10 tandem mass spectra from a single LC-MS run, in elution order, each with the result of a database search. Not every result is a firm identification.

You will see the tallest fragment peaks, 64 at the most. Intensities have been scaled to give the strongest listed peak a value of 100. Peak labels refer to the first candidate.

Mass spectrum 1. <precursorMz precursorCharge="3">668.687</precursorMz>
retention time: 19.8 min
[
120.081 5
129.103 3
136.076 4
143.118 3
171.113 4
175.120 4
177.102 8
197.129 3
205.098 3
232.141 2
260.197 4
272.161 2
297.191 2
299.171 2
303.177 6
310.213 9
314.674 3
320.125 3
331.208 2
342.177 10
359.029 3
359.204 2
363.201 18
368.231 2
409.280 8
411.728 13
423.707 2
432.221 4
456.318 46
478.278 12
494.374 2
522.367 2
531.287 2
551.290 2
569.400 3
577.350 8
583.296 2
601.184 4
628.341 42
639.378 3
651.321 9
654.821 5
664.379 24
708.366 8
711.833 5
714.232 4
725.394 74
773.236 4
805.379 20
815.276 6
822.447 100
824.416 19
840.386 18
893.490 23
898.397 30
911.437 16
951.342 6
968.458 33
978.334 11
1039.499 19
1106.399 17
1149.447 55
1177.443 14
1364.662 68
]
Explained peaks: imm F at 120.081; a2 at 143.118; b2 at 171.113; y1 at 175.120; y2 at 232.141; b3 at 272.161; int(PAK) at 297.191; y3 at 331.208; int(PAKA) at 368.231; y4 at 478.278; y5 at 577.350; b7 at 639.378; y6 at 664.379; y7 at 824.416; y8 at 911.437; y9 at 968.458; y10 at 1039.499; y13 at 1364.662
Putative peptide: AVTPAKAPVEAGSC[+57.0215]SVFVGR via the M+1 peak (confidence 0.99)
PTMs: carbamidomethylation on C14

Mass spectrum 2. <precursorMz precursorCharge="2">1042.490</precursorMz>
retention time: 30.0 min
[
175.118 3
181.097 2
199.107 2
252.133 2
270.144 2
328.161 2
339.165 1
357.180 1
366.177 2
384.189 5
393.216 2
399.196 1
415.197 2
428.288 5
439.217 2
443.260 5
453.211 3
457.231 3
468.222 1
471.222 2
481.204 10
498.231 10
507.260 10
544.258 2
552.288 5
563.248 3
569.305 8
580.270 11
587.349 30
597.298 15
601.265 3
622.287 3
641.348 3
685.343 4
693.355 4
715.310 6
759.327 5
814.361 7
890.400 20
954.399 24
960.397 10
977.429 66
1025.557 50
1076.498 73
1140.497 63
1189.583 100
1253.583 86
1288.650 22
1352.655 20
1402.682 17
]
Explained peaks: int(PTA-H2O) at 252.133; int(PTA) at 270.144; int(NNV) at 328.161; int(SPTA) at 357.180; int(PTAN) at 384.189; y3 at 393.216; int(ANNV) at 399.196; b4-H2O at 415.197; y4-CH4SO at 443.260; int(PTANN) at 498.231; y4 at 507.260; int(PTANNV) at 597.298; b6-NH3 at 601.265; y5 at 622.287; b7-NH3 at 715.310; y8-CH4SO at 890.400; y8 at 954.399; y9-CH4SO at 977.429; y10-CH4SO at 1076.498; y10 at 1140.497; y11-CH4SO at 1189.583; y11 at 1253.583; y12-CH4SO at 1288.650; y12 at 1352.655
Putative peptide: FSPTANNVIVSGGW[+31.9898]DNM[+15.9949]VK (confidence 0.40)

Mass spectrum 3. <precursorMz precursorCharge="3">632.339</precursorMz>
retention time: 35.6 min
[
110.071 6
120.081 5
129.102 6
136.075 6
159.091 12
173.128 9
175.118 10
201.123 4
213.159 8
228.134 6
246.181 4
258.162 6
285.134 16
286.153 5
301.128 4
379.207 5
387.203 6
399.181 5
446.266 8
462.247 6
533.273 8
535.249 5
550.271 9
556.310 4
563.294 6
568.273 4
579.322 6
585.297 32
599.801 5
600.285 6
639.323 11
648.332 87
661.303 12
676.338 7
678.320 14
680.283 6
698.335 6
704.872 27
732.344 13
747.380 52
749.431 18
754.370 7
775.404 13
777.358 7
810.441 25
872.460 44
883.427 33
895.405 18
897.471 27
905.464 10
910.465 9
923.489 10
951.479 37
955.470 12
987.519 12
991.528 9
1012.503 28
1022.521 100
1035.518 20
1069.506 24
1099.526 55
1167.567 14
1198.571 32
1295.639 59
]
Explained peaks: imm W at 159.091; a2 at 173.128; y1 at 175.118; b2 at 201.123; y2-H2O at 286.153; b3 at 387.203; y10(2+) at 550.271; y5-NH3 at 568.273; y5 at 585.297; y11(2+) at 599.801; y12-H2O(2+) at 639.323; y12(2+) at 648.332; y13(2+) at 704.872; y7 at 810.441; y8 at 897.471; y9 at 1012.503; y10 at 1099.526; y12 at 1295.639
Putative peptide: SIWVLPVSDSPKPPSER via the M+1 peak (confidence 0.99)
PTMs: none

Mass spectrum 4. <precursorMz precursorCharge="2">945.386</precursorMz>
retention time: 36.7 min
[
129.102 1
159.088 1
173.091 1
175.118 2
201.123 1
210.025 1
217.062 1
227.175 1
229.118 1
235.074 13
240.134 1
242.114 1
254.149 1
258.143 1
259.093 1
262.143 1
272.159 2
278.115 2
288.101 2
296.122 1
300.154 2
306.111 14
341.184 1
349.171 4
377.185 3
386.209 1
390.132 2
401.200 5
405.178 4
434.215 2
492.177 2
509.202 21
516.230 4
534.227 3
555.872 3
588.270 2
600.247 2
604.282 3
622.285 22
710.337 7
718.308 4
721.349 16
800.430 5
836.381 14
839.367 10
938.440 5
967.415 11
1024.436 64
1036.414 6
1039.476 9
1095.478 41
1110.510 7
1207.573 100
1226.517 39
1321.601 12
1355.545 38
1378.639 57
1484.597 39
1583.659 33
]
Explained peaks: y1-H2O at 129.102; int(VE-CO) at 201.123; b2-H2O at 217.062; int(VE) at 229.118; b2 at 235.074; int(SAV-H2O) at 240.134; b3-CH4SO at 242.114; int(SAV) at 258.143; int(EE) at 259.093; y2 at 262.143; a3 at 278.115; b3-H2O at 288.101; int(AVE) at 300.154; b3 at 306.111; b4-CH4SO at 341.184; y3 at 349.171; a4 at 377.185; int(EEM) at 390.132; b4 at 405.178; y4-NH3 at 492.177; y4 at 509.202; b5 at 534.227; y5-H2O at 604.282; y5 at 622.285; y6 at 721.349; y7 at 836.381; y8 at 967.415; y9 at 1024.436; y10 at 1095.478; y11 at 1226.517; y12 at 1355.545; y13 at 1484.597; y14 at 1583.659
Putative peptide: M[+15.9949]SAVEEMAGMDVLC[+57.0215]SDK via the M+1 peak (confidence 0.90)
PTMs: oxidation on M1 and carbamidomethylation on C14

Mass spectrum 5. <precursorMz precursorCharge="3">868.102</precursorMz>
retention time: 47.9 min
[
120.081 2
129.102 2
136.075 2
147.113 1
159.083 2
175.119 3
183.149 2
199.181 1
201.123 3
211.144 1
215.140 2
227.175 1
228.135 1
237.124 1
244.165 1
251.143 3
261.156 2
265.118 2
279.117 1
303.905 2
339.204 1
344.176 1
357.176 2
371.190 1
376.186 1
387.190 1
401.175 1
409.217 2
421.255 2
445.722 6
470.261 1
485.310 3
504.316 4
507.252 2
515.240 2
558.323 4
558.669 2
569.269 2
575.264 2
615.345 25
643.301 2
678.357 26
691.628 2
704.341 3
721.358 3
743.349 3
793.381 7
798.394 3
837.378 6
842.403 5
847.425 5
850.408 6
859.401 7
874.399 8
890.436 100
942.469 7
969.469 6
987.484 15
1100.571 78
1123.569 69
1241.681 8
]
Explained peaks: imm F at 120.081; y1 at 175.119; int(PL-CO) at 183.149; int(IL-CO) at 199.181; int(LS) at 201.123; int(PL) at 211.144; int(IL) at 227.175; int(QPL) at 339.204; int(AGEV) at 357.176; b4 at 371.190; int(EFV) at 376.186; int(LSAD) at 387.190; y3 at 421.255; y8(2+) at 445.722; b5 at 470.261; y6 at 678.357; b8 at 743.349; y7 at 793.381; b9 at 874.399; y8 at 890.436; b10-H2O at 969.469; b10 at 987.484; b11 at 1100.571
Putative peptide: LAGEVSEGMILSADQPLPDGAEFVR via the M+1 peak (confidence 0.90)
PTMs: none

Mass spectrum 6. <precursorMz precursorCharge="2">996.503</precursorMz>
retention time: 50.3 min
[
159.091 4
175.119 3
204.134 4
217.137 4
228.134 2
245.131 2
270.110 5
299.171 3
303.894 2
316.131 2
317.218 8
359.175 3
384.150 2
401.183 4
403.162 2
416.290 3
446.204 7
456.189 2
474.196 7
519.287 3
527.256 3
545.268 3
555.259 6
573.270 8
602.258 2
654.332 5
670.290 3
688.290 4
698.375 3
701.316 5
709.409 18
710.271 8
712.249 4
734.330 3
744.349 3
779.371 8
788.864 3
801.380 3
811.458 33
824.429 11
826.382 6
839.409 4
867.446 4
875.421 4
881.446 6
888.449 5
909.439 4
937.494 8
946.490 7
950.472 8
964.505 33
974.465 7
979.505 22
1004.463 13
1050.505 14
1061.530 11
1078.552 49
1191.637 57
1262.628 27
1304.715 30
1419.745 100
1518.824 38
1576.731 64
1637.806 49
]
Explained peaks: imm W at 159.091; y2 at 204.134; int(IN) at 228.134; b3-H2O at 270.110; int(EW) at 316.131; y3 at 317.218; int(WVD) at 401.183; int(SEW) at 403.162; y4 at 416.290; a4 at 446.204; b4-H2O at 456.189; b4 at 474.196; a5 at 545.268; b5-H2O at 555.259; b5 at 573.270; b6-H2O at 670.290; b6 at 688.290; b7 at 801.380; y8 at 867.446; y9-H2O at 946.490; y9 at 964.505; y10-NH3 at 1061.530; y10 at 1078.552; y11 at 1191.637; y12 at 1304.715; y13 at 1419.745; y14 at 1518.824; b14 at 1576.731
Putative peptide: ASEWVDIINPATQEVLGK + a sodium ion in place of a proton (+21.982 Da) (site open) (confidence 0.90)

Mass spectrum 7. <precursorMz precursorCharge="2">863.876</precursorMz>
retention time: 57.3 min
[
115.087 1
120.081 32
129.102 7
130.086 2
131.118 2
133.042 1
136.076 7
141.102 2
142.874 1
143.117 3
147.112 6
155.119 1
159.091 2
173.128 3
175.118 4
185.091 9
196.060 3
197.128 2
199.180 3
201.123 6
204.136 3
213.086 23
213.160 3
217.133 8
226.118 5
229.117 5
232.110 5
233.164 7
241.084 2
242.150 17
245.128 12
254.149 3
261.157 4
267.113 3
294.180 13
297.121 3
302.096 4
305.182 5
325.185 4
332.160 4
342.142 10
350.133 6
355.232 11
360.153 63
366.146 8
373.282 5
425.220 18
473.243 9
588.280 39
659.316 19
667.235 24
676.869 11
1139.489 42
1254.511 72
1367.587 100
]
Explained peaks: imm F at 120.081; y1-H2O at 129.102; y1-NH3 at 130.086; imm Y at 136.076; y1 at 147.112; a2 at 185.091; int(ID-CO) at 201.123; b2 at 213.086; int(PF-CO) at 217.133; int(ID) at 229.117; int(FI-CO) at 233.164; int(PF) at 245.128; int(FI) at 261.157; y2 at 294.180; int(DGE) at 302.096; a3 at 332.160; b3-H2O at 342.142; int(GEY) at 350.133; b3 at 360.153; int(YMA) at 366.146; y3 at 425.220; b4 at 473.243; y4 at 588.280; y5 at 659.316; y10 at 1254.511; y11 at 1367.587
Putative peptide: DPFIDGEYMAYMFK (confidence 0.99)
PTMs: none

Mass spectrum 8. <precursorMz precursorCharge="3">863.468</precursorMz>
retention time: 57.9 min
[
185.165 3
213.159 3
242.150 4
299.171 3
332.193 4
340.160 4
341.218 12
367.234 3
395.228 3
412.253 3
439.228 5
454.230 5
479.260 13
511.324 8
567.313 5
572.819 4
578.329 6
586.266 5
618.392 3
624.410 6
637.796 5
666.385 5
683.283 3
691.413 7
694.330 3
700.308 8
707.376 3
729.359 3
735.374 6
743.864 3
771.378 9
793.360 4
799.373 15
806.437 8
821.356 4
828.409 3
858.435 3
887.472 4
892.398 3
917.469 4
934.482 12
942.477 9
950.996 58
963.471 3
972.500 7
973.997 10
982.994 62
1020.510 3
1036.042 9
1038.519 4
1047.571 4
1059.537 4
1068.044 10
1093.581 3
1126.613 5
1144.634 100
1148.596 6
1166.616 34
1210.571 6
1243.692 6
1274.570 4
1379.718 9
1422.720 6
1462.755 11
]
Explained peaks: no assignments
Putative peptide: no confident match

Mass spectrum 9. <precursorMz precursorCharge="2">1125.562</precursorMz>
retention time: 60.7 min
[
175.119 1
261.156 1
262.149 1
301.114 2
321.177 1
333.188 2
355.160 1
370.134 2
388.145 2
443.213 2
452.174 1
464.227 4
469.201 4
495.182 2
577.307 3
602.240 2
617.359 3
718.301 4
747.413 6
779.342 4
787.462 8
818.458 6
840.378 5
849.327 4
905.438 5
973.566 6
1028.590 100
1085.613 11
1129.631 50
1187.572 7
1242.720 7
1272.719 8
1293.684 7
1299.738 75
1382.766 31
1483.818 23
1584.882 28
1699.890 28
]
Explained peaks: y1 at 175.119; b3 at 301.114; y3 at 333.188; b4-H2O at 370.134; b4 at 388.145; y4 at 464.227; b5-H2O at 469.201; y5 at 577.307; b6 at 602.240; y7 at 747.413; y8 at 818.458; y10 at 1028.590; y11 at 1129.631; y12 at 1242.720; y13 at 1299.738; y15-CH4SO at 1483.818; y16-CH4SO at 1584.882; y17-CH4SO at 1699.890
Putative peptide: N[+0.9840]GQSVDTTM[+15.9949]GLTPLAGLIMGTR (confidence 0.98)
PTMs: deamidation on N1 and oxidation on M9

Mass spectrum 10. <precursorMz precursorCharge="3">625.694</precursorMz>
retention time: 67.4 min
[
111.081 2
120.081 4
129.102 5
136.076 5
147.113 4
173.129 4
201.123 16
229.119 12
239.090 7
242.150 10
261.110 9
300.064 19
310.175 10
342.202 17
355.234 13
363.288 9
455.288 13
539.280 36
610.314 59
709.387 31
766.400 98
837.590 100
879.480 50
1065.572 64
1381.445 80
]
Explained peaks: y1-H2O at 129.102; imm Y at 136.076; y1 at 147.113; a2 at 201.123; b2 at 229.119; int(LQ) at 242.150; y2 at 310.175; b3 at 342.202; int(ILQ) at 355.234; b4 at 455.288; y5 at 539.280; y6 at 610.314; y7 at 709.387; y8 at 766.400; y9 at 879.480; y11 at 1065.572
Putative peptide: DLILQIIGEIGVAGATYK via the M+1 peak (confidence 0.99)
PTMs: none

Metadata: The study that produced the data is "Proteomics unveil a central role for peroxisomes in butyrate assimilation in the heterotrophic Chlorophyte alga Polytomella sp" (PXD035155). The biological source of the sample is Polytomella sp. SAG 198.80. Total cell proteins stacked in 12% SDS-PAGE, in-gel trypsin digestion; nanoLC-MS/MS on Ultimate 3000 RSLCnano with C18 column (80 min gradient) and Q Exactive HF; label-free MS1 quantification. The sample: strain: SAG 198.80; material: cells; medium: HBP medium with butyrate (1 gC/L); time: exponential growth phase. Digested with trypsin. The mass spectrometer was Q Exactive HF.